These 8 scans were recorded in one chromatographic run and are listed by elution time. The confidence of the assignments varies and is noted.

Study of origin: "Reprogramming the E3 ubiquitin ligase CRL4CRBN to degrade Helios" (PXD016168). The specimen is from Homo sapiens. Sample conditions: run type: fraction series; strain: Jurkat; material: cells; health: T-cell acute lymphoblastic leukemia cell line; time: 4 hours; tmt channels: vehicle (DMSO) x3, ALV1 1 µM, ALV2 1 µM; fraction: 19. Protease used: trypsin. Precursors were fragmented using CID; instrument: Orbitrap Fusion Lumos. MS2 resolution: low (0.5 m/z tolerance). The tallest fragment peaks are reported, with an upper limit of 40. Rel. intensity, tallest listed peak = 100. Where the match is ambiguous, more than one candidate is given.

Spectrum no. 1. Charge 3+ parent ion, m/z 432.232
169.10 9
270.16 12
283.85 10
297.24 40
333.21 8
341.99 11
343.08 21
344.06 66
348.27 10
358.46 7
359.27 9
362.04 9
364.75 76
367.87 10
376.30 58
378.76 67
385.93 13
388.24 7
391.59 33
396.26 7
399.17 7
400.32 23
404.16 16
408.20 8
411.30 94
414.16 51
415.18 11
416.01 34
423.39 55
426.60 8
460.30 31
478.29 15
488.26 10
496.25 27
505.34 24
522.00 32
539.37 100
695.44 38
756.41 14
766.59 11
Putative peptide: none found

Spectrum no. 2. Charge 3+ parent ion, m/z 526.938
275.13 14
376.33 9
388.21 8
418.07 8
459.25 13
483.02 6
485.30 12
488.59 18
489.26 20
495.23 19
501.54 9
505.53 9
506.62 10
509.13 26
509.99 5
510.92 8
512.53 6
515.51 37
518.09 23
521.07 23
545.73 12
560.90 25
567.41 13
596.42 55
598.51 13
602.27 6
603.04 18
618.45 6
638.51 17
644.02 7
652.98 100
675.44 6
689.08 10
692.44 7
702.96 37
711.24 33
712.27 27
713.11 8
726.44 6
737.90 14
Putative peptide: no reliable match

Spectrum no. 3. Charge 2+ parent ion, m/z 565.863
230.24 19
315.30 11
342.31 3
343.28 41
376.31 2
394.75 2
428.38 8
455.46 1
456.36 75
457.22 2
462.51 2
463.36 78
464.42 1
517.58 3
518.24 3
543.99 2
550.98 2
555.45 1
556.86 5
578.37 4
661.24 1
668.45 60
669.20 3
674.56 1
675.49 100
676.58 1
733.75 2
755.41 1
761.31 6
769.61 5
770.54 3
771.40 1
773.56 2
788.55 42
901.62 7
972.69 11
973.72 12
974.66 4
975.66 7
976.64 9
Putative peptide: unidentified

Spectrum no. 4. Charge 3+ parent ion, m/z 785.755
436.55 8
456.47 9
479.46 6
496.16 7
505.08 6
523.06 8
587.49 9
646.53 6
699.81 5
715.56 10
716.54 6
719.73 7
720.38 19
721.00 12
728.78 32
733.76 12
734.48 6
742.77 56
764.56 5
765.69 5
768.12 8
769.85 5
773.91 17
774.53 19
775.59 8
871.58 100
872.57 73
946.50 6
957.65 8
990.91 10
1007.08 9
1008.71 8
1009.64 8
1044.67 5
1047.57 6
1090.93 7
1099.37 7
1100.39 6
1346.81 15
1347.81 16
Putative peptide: none found

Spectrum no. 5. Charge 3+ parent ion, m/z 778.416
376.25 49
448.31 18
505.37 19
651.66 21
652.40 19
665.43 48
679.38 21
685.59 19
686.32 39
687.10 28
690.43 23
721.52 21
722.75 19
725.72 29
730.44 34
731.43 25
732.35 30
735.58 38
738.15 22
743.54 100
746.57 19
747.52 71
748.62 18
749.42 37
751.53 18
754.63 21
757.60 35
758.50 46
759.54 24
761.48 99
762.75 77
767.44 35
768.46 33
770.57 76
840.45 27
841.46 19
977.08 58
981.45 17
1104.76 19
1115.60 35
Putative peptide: no confident match

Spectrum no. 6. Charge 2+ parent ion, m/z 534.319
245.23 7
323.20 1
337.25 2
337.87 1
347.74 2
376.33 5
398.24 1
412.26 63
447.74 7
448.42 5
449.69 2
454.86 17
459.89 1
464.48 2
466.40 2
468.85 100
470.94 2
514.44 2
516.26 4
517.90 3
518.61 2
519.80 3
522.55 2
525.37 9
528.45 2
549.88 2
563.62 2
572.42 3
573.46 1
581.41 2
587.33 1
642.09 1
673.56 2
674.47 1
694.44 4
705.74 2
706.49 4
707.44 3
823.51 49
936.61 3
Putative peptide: (+229.16)-HVDLEIL - medium, 65%
Fragment ions:
y2: 245.23
b5^2+: 412.26
b2-H2O: 448.42
b6^2+: 468.85
precursor-H2O^2+: 525.37
b3: 581.41
b4: 694.44
b5: 823.51
b6: 936.61

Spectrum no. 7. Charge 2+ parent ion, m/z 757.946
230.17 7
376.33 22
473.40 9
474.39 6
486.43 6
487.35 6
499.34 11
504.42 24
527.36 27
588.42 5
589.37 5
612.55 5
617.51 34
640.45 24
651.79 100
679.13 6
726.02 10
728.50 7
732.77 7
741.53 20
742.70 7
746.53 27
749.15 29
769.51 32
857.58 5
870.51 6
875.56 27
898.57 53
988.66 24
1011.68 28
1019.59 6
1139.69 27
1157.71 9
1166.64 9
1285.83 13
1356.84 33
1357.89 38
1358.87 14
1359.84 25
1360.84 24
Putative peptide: none found

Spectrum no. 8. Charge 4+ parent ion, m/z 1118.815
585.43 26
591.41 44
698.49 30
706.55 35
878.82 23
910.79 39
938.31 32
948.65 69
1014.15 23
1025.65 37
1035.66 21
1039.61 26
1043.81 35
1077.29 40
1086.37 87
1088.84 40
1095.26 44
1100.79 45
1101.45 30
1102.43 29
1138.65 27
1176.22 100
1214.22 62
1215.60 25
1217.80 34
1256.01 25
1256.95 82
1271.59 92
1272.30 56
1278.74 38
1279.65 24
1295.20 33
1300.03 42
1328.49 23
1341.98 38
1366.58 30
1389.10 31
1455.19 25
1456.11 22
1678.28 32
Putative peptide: no peptide assigned